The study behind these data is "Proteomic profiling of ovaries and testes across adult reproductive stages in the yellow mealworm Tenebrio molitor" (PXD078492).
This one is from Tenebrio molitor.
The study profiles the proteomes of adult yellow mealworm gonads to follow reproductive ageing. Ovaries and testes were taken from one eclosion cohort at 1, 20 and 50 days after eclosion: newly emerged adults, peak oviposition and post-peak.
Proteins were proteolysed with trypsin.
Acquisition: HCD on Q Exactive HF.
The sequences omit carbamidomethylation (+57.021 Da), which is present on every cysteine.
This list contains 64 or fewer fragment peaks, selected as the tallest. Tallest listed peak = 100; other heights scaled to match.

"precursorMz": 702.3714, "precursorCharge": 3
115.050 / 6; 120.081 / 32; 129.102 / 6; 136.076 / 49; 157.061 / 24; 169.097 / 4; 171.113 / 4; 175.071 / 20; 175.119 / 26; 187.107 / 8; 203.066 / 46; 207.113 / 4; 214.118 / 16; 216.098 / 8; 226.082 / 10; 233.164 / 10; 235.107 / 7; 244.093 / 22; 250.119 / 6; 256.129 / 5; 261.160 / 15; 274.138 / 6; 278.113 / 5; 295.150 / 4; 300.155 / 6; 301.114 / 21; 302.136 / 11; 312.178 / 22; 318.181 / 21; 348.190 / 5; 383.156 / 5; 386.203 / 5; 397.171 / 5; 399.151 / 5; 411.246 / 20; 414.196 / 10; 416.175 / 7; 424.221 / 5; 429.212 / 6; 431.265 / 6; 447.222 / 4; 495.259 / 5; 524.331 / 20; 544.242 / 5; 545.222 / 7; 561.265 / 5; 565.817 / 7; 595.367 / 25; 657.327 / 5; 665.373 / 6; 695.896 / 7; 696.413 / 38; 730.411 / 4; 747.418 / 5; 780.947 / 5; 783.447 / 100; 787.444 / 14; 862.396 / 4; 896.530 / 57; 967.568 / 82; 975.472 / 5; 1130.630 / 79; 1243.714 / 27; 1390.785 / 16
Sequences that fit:
1. SDVNEGLFLYALSTALVHR: almost certain, 99%
Elemental formula: C95H149N25O29
Calculated mass: 2104.0953 Da
Error: -1.4 ppm
Share of listed intensity explained: 88%
Bonds covered: 16 of 18
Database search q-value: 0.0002
Protein match: Uncharacterized protein (GEV33_011200, A0A8J6HC23)
Residues: 862-880
Order not shown by the fragments: S1-D2, G6-L7
Peak annotations:
115.050 / 6 <unknown>; 120.081 / 32 <immonium F>; 129.102 / 6 <unknown>; 136.076 / 49 <immonium Y>; 157.061 / 24 <unknown>; 169.097 / 4 <unknown>; 171.113 / 4 <int(GL)>; 175.071 / 20 <a2>; 175.119 / 26 <y1>; 187.107 / 8 <unknown>; 203.066 / 46 <b2>; 207.113 / 4 <int(YA-CO)>; 214.118 / 16 <int(VN)>; 216.098 / 8 <int(NE-CO)>; 226.082 / 10 <int(NE-H2O)>; 233.164 / 10 <int(LF-CO)>; 235.107 / 7 <int(YA)>; 244.093 / 22 <int(NE)>; 250.119 / 6 <unknown>; 256.129 / 5 <unknown>; 261.160 / 15 <int(LF)>; 274.138 / 6 <a3>; 278.113 / 5 <unknown>; 295.150 / 4 <y2-NH3>; 300.155 / 6 <int(EGL)>; 301.114 / 21 <int(NEG)>; 302.136 / 11 <b3>; 312.178 / 22 <y2>; 318.181 / 21 <int(GLF)>; 348.190 / 5 <int(LYA)>; 383.156 / 5 <unknown>; 386.203 / 5 <unknown>; 397.171 / 5 <unknown>; 399.151 / 5 <b4-NH3>; 411.246 / 20 <y3>; 414.196 / 10 <int(NEGL)>; 416.175 / 7 <b4>; 424.221 / 5 <int(FLY)>; 429.212 / 6 <unknown>; 431.265 / 6 <int(GLFL)>; 447.222 / 4 <int(EGLF)>; 495.259 / 5 <int(FLYA)>; 524.331 / 20 <y4>; 544.242 / 5 <unknown>; 545.222 / 7 <b5>; 561.265 / 5 <unknown>; 565.817 / 7 <y10++>; 595.367 / 25 <y5>; 657.327 / 5 <unknown>; 665.373 / 6 <unknown>; 695.896 / 7 <y12++>; 696.413 / 38 <y6>; 730.411 / 4 <unknown>; 747.418 / 5 <unknown>; 780.947 / 5 <y14++>; 783.447 / 100 <y7>; 787.444 / 14 <unknown>; 862.396 / 4 <b8>; 896.530 / 57 <y8>; 967.568 / 82 <y9>; 975.472 / 5 <b9>; 1130.630 / 79 <y10>; 1243.714 / 27 <y11>; 1390.785 / 16 <y12>